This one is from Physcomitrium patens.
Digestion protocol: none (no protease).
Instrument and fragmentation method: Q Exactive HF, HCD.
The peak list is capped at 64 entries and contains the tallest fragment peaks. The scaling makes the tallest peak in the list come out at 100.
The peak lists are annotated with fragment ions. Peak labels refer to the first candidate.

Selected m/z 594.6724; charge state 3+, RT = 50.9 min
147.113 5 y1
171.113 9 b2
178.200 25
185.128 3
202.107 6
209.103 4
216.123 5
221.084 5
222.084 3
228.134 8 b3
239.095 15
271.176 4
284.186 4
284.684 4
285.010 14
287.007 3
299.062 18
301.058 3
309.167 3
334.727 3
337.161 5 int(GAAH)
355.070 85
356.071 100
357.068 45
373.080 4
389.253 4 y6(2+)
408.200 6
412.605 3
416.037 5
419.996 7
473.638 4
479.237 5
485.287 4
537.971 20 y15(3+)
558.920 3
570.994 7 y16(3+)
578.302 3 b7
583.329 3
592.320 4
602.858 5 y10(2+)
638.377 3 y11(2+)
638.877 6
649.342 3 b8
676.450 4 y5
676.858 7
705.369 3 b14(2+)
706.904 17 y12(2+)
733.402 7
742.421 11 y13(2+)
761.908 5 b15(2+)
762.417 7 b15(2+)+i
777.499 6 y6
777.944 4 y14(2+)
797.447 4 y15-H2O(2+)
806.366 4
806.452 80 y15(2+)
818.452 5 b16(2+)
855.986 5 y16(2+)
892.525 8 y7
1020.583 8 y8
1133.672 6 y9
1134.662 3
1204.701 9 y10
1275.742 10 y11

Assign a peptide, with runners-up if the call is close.
AVGAAHAALQDTFRILK
Probability: 0.99